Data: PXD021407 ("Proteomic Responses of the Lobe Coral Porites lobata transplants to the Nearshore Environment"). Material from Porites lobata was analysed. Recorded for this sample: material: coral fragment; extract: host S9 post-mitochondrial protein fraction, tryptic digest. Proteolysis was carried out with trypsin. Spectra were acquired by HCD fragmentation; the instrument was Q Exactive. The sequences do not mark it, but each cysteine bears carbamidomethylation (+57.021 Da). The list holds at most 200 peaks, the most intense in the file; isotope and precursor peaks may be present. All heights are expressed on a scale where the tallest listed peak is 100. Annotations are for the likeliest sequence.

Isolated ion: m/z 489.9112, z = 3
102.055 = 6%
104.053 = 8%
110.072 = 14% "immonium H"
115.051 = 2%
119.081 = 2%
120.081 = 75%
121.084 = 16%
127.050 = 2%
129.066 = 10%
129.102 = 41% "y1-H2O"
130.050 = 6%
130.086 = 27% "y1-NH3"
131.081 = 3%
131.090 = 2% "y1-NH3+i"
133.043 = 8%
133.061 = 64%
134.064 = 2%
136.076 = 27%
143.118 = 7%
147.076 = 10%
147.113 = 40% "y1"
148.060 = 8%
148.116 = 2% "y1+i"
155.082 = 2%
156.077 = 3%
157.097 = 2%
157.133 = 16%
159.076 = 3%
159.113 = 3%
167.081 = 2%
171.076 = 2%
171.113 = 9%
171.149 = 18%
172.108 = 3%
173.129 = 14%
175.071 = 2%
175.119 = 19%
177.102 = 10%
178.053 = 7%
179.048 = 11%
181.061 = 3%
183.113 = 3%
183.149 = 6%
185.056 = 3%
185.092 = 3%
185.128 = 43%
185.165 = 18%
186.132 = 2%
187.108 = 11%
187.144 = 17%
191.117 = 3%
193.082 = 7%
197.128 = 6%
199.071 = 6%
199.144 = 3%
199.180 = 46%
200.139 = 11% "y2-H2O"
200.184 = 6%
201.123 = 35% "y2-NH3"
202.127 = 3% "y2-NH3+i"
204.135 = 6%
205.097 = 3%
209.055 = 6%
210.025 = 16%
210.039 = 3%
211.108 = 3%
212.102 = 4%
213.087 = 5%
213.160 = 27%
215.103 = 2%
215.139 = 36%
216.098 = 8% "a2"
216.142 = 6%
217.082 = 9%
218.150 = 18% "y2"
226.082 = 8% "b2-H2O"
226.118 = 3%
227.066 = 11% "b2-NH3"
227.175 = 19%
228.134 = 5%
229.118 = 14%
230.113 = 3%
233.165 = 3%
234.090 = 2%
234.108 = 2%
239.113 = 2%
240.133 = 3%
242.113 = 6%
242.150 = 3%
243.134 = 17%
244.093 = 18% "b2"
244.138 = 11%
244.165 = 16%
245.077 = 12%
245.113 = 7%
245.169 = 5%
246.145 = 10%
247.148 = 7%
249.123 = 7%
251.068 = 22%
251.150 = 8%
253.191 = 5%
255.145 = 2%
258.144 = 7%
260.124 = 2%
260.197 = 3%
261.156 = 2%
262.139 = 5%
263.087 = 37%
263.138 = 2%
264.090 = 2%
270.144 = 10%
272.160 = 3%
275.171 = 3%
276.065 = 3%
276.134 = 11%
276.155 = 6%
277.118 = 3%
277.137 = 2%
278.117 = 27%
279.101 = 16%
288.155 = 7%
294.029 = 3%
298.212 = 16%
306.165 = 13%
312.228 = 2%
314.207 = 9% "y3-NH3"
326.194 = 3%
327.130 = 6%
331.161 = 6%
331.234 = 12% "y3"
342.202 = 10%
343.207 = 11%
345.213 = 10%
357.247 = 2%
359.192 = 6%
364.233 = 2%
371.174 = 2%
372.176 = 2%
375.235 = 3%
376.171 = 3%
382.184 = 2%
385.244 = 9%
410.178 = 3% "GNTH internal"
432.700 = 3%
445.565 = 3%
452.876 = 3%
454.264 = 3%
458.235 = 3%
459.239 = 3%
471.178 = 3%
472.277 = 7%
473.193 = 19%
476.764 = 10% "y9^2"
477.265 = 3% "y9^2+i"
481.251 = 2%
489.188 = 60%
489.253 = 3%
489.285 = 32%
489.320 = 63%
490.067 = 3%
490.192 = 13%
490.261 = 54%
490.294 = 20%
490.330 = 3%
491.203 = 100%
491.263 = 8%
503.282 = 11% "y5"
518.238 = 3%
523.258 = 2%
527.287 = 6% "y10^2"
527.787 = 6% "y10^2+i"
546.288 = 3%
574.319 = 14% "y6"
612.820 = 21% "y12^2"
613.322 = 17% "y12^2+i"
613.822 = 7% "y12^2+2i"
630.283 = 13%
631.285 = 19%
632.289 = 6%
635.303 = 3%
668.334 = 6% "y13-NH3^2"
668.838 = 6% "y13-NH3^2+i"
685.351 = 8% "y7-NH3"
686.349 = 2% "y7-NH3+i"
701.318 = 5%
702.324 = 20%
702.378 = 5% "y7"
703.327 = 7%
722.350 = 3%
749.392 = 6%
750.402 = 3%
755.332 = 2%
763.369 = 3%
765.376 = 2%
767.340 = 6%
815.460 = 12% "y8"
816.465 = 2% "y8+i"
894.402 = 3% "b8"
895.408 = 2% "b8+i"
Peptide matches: {"DQGNTHLQAGDLAK": "almost certain, 99%"}
Modifications: none | Formula: C60H98N20O23 | Mass error: +0.3 ppm | Explained intensity: 19% | Cleavages seen: 10 of 13 | Protein's organism: Porites lobata | Observed mass: 1466.712 Da | Order not fixed by the main ion series: D1-Q2, G3-N4, G10-D11